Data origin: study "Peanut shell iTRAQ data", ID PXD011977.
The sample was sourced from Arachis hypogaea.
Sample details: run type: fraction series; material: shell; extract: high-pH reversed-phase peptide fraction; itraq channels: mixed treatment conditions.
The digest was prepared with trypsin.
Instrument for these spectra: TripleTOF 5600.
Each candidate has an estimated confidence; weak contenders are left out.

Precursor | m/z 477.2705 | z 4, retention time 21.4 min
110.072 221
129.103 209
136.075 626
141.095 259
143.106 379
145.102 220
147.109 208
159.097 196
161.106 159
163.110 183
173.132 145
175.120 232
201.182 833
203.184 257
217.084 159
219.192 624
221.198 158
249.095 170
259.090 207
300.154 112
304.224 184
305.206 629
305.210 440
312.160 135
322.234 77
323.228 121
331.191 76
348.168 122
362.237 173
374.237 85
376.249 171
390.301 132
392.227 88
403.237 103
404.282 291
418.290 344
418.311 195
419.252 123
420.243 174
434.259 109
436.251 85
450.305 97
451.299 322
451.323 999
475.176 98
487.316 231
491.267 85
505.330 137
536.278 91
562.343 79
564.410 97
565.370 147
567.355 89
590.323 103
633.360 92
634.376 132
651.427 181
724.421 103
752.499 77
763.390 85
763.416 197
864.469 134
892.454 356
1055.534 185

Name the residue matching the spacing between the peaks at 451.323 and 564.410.
The interval measures 113.087 and matches leucine or isoleucine (L/I), residue mass 113.084.

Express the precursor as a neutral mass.
Neutral mass = 4 × (m/z − 1.00728) = 1905.053 Da.

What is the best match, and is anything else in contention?
(itraq8)-ISEEEYVTSIK(itraq8) (0.99)

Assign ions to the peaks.
y1 451.323, y2 564.410, y3 651.427, b1 418.290, b2 505.330, b3 634.376, b4 763.416, b5 892.454, b6 1055.534, b2-H2O 487.316, a1 390.301, a5 864.469, Imm-Y 136.075